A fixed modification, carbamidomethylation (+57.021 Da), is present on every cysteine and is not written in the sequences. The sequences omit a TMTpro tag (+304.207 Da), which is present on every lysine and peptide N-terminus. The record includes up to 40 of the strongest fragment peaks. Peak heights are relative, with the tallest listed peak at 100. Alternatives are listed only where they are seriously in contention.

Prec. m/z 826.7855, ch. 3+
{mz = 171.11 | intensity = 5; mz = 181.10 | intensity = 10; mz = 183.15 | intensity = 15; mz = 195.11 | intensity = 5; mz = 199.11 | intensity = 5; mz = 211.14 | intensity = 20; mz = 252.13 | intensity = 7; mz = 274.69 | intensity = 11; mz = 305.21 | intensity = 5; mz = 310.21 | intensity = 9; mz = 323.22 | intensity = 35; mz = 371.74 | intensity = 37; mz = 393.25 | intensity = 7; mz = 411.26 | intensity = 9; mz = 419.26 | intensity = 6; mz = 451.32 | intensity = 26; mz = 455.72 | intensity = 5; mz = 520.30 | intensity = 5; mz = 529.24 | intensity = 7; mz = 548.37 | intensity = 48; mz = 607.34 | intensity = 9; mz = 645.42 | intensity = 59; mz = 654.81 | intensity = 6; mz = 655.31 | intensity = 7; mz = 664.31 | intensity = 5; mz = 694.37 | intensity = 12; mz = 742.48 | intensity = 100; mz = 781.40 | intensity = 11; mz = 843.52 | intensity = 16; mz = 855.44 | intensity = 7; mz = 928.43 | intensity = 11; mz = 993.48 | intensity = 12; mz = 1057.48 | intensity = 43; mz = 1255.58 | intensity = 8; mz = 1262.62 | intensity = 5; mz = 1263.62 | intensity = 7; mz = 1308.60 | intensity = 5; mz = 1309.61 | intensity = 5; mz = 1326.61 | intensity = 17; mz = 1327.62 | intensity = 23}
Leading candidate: NTSSSM[+15.9949]EPTAPLVTPPPK (confidence 99%)
Monoisotopic mass: 2477.3333 Da
Mass error: +0.6 ppm
Matched intensity: 92%
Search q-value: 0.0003
Protein match: Tudor and KH domain-containing protein (TDRKH, Q9Y2W6)
Protein's organism: Homo sapiens
Measured neutral mass: 2477.335 Da
Residues whose order the peaks leave open: P8-T9, P11-V13
Labelled peaks:
{mz = 171.11 | intensity = 5 | ann = int PT-CO; mz = 181.10 | intensity = 10 | ann = int PT-H2O; mz = 183.15 | intensity = 15 | ann = int PL-CO; mz = 195.11 | intensity = 5 | ann = int PP; mz = 199.11 | intensity = 5 | ann = int PT; mz = 211.14 | intensity = 20 | ann = int PL; mz = 252.13 | intensity = 7 | ann = ?; mz = 274.69 | intensity = 11 | ann = y2++; mz = 305.21 | intensity = 5 | ann = intact tag; mz = 310.21 | intensity = 9 | ann = int PLV; mz = 323.22 | intensity = 35 | ann = y3++; mz = 371.74 | intensity = 37 | ann = y4++; mz = 393.25 | intensity = 7 | ann = ?; mz = 411.26 | intensity = 9 | ann = int PLVT; mz = 419.26 | intensity = 6 | ann = b1+; mz = 451.32 | intensity = 26 | ann = y1+; mz = 455.72 | intensity = 5 | ann = ?; mz = 520.30 | intensity = 5 | ann = b2+; mz = 529.24 | intensity = 7 | ann = ?; mz = 548.37 | intensity = 48 | ann = y2+; mz = 607.34 | intensity = 9 | ann = b3+; mz = 645.42 | intensity = 59 | ann = y3+; mz = 654.81 | intensity = 6 | ann = ?; mz = 655.31 | intensity = 7 | ann = ?; mz = 664.31 | intensity = 5 | ann = ?; mz = 694.37 | intensity = 12 | ann = b4+; mz = 742.48 | intensity = 100 | ann = y4+; mz = 781.40 | intensity = 11 | ann = b5+; mz = 843.52 | intensity = 16 | ann = y5+; mz = 855.44 | intensity = 7 | ann = ?; mz = 928.43 | intensity = 11 | ann = b6+; mz = 993.48 | intensity = 12 | ann = b7-CH4SO+; mz = 1057.48 | intensity = 43 | ann = b7+; mz = 1255.58 | intensity = 8 | ann = b9+; mz = 1262.62 | intensity = 5 | ann = b10-CH4SO+; mz = 1263.62 | intensity = 7 | ann = b10-CH4SO+ M+1; mz = 1308.60 | intensity = 5 | ann = b10-H2O+; mz = 1309.61 | intensity = 5 | ann = b10-H2O+ M+1; mz = 1326.61 | intensity = 17 | ann = b10+; mz = 1327.62 | intensity = 23 | ann = b10+ M+1}

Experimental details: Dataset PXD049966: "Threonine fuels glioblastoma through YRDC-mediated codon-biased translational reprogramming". Organism of origin: Homo sapiens. Sample conditions: strain: GSC456; material: glioblastoma stem cells; health: glioblastoma; fraction: 04. Protein cleavage by trypsin. Mass spectrometer: Orbitrap Fusion Lumos. Fragmentation method: HCD.